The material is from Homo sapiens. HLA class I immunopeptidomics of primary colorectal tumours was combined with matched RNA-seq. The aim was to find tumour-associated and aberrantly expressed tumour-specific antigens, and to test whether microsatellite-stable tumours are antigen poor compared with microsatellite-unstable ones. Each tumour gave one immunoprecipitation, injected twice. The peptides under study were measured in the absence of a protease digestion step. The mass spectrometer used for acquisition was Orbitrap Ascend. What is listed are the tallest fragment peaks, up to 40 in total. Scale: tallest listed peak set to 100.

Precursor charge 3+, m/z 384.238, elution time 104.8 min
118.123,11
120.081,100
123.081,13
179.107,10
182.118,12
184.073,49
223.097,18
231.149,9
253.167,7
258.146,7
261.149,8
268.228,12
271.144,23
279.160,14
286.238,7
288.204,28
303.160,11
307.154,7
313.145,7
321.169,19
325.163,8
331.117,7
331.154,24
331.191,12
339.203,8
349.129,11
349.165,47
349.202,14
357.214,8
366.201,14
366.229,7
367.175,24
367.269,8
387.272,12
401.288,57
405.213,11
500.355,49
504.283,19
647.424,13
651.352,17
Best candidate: KEVFFVIRL [99%]
Modified residues: none
Formula: C57H91N13O12
Bond coverage: 6 of 8
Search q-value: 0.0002
Species: Homo sapiens
Neutral mass: 1149.692 Da
Labelled peaks: 288.204 -> y(2), 401.288 -> y(3), 500.355 -> y(4), 647.424 -> y(5), 258.146 -> b(2), 357.214 -> b(3), 504.283 -> b(4), 651.352 -> b(5), 339.203 -> b(3)-18, 120.081 -> F immonium